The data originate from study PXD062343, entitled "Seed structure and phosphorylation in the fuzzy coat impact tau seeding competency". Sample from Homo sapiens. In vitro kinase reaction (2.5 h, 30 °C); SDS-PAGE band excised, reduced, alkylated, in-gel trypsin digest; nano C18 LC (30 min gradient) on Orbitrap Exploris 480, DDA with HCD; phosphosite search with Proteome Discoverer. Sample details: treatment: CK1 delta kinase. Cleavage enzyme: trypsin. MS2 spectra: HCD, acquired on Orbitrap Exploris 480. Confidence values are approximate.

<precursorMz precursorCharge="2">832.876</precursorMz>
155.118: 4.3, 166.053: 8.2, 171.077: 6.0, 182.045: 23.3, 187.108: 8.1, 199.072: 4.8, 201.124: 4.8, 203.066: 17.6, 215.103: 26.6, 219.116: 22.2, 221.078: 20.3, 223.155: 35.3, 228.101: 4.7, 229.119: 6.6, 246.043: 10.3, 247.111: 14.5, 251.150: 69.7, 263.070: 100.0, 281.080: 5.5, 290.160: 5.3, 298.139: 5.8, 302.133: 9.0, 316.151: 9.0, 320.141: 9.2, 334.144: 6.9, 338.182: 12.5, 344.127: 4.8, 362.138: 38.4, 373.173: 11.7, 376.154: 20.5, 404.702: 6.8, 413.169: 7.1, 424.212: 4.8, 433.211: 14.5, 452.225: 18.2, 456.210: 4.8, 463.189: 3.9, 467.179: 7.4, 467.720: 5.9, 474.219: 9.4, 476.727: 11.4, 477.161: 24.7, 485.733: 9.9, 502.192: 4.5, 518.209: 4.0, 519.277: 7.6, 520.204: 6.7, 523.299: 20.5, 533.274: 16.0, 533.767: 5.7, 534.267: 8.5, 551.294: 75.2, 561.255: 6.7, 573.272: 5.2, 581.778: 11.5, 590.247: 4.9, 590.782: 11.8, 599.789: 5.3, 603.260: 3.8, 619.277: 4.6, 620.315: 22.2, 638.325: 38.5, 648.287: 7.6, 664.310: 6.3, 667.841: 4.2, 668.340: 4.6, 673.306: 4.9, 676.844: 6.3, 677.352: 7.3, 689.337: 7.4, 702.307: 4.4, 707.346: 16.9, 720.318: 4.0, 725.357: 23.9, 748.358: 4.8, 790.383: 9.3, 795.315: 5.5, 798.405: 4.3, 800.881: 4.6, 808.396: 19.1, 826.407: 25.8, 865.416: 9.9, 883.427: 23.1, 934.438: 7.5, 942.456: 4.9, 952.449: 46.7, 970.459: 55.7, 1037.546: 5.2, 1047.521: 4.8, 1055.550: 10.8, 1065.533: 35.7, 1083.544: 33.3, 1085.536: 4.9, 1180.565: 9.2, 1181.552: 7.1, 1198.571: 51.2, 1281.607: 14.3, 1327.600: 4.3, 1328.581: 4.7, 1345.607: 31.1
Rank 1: HLSNVSSTGSIDM(ox)VDS
How sure: 99%
Modifications: oxidation on M13; Chemical formula: C66H109N19O29S; Theoretical neutral mass: 1663.7359 Da; Explained intensity: 78%; Backbone bonds with an ion: 13 of 15; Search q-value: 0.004; Protein match: Microtubule-associated protein tau (MAPT, P10636); Termini: one end was not made by the enzyme; Order not shown by the fragments: H1-L2, D15-S16
Peaks accounted for: 221.08 y2; 467.18 y4; 251.15 b2; 338.18 b3; 452.23 b4; 551.29 b5; 638.33 b6; 725.36 b7; 826.41 b8; 883.43 b9; 970.46 b10; 485.73 b10 2+; 1083.54 b11; 1198.57 b12; 599.79 b12 2+; 1345.61 b13; 673.31 b13 2+; 203.07 y2-H2O; 302.13 y3-H2O; 518.21 y5-CH4SO; 534.27 b5-NH3; 620.32 b6-H2O; 707.35 b7-H2O; 808.40 b8-H2O; 404.70 b8-H2O 2+; 865.42 b9-H2O; 433.21 b9-H2O 2+; 952.45 b10-H2O; 476.73 b10-H2O 2+; 1065.53 b11-H2O; 533.77 b11-NH3 2+; 1180.57 b12-H2O; 1181.55 b12-NH3; 590.78 b12-H2O 2+; 1281.61 b13-CH4SO; 1327.60 b13-H2O; 1328.58 b13-NH3; 223.16 a2; 523.30 a5; 1055.55 a11; 800.88 precursor-CH4SO 2+; 187.11 VS internal; 201.12 LS internal; 215.10 VD internal; 219.12 M(ox)V-CO internal; 229.12 ID internal; 247.11 M(ox)V internal; 263.07 DM(ox) internal; 298.14 SID-H2O internal; 316.15 SID internal; 362.14 DM(ox)V internal; 373.17 GSID internal; 376.15 IDM(ox) internal; 463.19 SIDM(ox) internal